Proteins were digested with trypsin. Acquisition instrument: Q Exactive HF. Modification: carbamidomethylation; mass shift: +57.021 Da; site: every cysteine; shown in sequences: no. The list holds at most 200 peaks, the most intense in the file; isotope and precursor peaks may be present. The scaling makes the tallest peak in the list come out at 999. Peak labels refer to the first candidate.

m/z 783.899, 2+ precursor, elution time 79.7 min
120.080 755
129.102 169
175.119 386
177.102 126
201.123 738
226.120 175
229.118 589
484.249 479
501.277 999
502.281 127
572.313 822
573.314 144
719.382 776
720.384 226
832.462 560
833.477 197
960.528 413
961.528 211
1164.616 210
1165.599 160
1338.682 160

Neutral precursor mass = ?
It is 1565.783 Da, since (m/z − 1.00728) × 2 gives that value.

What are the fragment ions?
- y1 +R, 175.119
- y4 +PQT, 501.277
- y5 +A, 572.313
- y6 +F, 719.382
- y7 +L, 832.462
- y8 +Q, 960.528
- y10 +GF, 1164.616
- y12 +SS, 1338.682
- b2 +VE, 229.118
- y4-NH3, 484.249
- a2, 201.123
- int PQ, 226.120
- F immonium, 120.080
- y4 iso1, 502.281
- y5 iso1, 573.314
- y6 iso1, 720.384
- y8 iso1, 961.528

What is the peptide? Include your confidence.
  VESSGFQLFAPQTR (0.99)

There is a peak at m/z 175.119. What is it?
m/z 175.119 is y1: the last residue (R), charge 1+.